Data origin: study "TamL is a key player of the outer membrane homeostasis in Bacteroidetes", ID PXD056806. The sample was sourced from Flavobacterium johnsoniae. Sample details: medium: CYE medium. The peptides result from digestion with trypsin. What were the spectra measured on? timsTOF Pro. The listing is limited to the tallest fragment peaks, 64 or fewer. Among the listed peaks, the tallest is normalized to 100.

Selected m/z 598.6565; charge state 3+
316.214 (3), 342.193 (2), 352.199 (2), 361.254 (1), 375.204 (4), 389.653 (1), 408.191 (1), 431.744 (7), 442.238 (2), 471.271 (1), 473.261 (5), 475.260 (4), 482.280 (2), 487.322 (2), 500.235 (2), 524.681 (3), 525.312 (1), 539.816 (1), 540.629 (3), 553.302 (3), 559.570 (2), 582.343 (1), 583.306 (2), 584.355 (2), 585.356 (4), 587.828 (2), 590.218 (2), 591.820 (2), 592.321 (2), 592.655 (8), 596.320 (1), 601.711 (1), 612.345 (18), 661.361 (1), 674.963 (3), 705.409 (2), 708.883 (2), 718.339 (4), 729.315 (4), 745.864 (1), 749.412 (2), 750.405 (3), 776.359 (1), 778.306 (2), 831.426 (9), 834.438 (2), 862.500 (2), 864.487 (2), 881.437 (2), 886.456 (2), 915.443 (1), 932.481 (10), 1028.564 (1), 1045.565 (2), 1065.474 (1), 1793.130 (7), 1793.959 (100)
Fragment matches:
475.260,y4
718.339,y6
831.426,y7
932.481,y8
1045.565,y9
591.820,y10^2
442.238,b4
612.345,b6
749.412,b7
375.204,b7^2
862.500,b8
431.744,b8^2
482.280,b9^2
915.443,y8-NH3
583.306,y10-NH3^2
473.261,b9-H2O^2
584.355,a6
592.655,precursor-H2O^3
1793.959,precursor
352.199,internal HLT
592.321,y10^2 iso1
Top hit: RVGEGIHLTLNENSVR
Probability: 0.90
Close rivals: none found
Mods: none; Formula: C75H128N26O25; Calculated monoisotopic mass: 1792.9544 Da; Intensity explained: 71%; Protein match: Outer membrane protein OmpA (SAMN05444388_103241, A0A1M5KWV7); Residues: 99-114; Species: Flavobacterium johnsoniae; Measured neutral mass: 1792.948 Da; Cleavage: one end was not made by the enzyme; Order taken from the database: R1-E4, G5-I6, N11-E12, N13-R16